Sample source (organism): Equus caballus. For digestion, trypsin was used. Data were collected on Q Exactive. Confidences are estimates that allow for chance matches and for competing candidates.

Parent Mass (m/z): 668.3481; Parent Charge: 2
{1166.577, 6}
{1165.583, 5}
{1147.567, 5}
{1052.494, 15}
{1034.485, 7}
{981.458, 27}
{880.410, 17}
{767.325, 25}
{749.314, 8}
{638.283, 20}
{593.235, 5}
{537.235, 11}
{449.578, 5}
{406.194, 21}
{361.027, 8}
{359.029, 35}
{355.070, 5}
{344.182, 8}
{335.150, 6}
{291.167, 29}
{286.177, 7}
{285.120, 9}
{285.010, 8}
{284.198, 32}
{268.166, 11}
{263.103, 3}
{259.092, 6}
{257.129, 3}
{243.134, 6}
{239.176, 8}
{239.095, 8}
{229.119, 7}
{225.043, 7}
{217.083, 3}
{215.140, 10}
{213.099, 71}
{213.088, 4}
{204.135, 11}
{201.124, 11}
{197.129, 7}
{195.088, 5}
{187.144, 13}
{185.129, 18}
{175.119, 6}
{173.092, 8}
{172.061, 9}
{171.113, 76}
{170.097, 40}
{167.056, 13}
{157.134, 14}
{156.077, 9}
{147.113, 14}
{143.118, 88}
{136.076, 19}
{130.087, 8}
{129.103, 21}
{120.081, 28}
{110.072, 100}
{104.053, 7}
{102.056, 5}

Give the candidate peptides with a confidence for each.
AVLATLETMDSGK
Estimated probability: 0.99
Could also be: none close

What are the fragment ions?
102.056 is immonium E | 104.053 is immonium M | 129.103 is y1-18 | 130.087 is y1-17 | 143.118 is a2 | 147.113 is y1 | 157.134 is internal-LA-28 | 171.113 is b2 | 173.092 is internal-AT | 185.129 is internal-LA | 187.144 is internal-TL-28 | 197.129 is internal-TL-18 | 204.135 is y2 | 215.140 is internal-TL | 243.134 is internal-LE | 268.166 is internal-LAT-18 | 284.198 is b3 | 286.177 is internal-LAT | 291.167 is y3 | 344.182 is internal-TLE | 406.194 is y4 | 537.235 is y5 | 638.283 is y6 | 749.314 is y7-18 | 767.325 is y7 | 880.410 is y8 | 981.458 is y9 | 1034.485 is y10-18 | 1052.494 is y10 | 1147.567 is y11-18 | 1165.583 is y11 | 1166.577 is y11 isotope

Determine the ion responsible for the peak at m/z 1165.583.
The identity of the m/z 1165.583 peak is y11: the last 11 residues (LATLETMDSGK), charge 1+.

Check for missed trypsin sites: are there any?
There are none.

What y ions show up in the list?
y1, y2, y3, y4, y5, y6, y7, y8, y9, y10 and y11.

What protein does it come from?
Retinaldehyde dehydrogenase 3 (ALDH1A3, A0A9L0SS01), residues 185 to 197.